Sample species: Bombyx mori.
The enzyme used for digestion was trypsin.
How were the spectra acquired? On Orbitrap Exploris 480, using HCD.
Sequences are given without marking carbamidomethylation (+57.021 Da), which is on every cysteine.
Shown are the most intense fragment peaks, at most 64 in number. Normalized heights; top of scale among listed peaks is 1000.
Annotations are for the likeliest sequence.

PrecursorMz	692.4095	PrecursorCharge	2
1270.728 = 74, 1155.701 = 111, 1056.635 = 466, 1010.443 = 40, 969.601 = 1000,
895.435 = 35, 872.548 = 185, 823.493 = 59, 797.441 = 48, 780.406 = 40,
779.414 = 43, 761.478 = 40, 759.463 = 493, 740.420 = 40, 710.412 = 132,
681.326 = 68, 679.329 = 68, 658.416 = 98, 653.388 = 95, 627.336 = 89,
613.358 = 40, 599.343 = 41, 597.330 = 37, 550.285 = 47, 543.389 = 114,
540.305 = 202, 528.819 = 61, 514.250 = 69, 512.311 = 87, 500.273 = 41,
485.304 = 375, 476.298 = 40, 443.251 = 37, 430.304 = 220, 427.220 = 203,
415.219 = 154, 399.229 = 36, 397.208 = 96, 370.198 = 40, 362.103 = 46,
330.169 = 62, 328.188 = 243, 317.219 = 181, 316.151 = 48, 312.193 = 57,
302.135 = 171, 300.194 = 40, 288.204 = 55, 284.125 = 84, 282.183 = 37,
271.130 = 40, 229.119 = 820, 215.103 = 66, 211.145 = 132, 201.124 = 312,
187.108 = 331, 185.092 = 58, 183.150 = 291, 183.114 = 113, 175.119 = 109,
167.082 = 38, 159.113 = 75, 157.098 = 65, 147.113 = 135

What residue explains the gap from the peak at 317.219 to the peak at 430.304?
The observed gap, 113.085, agrees with the residue mass of leucine or isoleucine (L/I), 113.084.

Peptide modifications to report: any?
Negative.

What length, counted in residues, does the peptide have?
13 residues.

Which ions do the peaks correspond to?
[(147.113, "y1+"), (157.098, "SP-CO internal"), (159.113, "VS-CO internal"), (167.082, "SP-H2O internal"), (183.150, "PI-CO internal"), (185.092, "SP internal"), (187.108, "VS internal"), (201.124, "a2+"), (211.145, "PI internal"), (215.103, "DV internal"), (229.119, "b2+"), (284.125, "DVS-H2O internal"), (300.194, "a3+"), (302.135, "DVS internal"), (312.193, "PIT internal"), (317.219, "y3+"), (328.188, "b3+"), (330.169, "ITD internal"), (397.208, "b4-H2O+"), (415.219, "b4+"), (427.220, "PITD internal"), (430.304, "y4+"), (443.251, "ITDI internal"), (476.298, "y9-H2O++"), (485.304, "y9++"), (528.819, "y10++"), (540.305, "PITDI internal"), (543.389, "y5+"), (653.388, "PITDII internal"), (658.416, "y6+"), (759.463, "y7+"), (872.548, "y8+"), (969.601, "y9+"), (1056.635, "y10+"), (1155.701, "y11+"), (1270.728, "y12+")]

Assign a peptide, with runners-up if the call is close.
- LDVSPITDIIGIK (confidence 0.99)

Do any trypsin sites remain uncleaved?
None were missed.

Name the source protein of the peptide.
Electron transfer flavoprotein subunit alpha (A0A8R2LUX5), residues 126 to 138.

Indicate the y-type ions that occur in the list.
y1, y3, y4, y5, y6, y7, y8, y9, y10, y11 and y12.